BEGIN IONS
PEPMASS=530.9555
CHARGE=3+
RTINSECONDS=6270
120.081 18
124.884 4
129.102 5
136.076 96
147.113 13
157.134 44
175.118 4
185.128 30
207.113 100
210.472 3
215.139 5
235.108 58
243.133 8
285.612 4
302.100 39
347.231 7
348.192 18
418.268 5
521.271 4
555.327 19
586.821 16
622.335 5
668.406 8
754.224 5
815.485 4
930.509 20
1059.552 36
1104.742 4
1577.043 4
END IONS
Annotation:
y1: 147.113
y3: 347.231
y4: 418.268
y5: 555.327
y6: 668.406
y7: 815.485
y8: 930.509
y9: 1059.552
y10^2: 586.821
y11^2: 622.335
b2: 235.108
b3: 348.192
y1-18: 129.102
y9-18^2: 521.271
a2: 207.113
int(LA-28): 157.134
int(LA): 185.128
int(IE-28): 215.139
int(IE): 243.133
immonium F: 120.081
immonium Y: 136.076
Leading candidate: AYLAIEDFLHATVK
Reliability: very high
PTMs: none | Chemical formula: C75H115N17O21 | Theoretical neutral mass: 1589.8453 Da | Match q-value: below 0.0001 | Measured neutral mass: 1589.845 Da | Residues whose order the peaks leave open: A1-Y2, T12-V13

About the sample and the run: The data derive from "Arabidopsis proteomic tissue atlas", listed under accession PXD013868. Sample organism: Arabidopsis thaliana. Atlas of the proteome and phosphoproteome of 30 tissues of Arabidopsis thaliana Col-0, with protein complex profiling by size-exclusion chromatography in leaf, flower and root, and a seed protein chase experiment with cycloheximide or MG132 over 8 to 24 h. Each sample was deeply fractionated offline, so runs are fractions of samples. Sample conditions: strain: Columbia-0; genotype: wild type. Protein digestion was performed with trypsin. These are HCD spectra acquired on Q Exactive HF.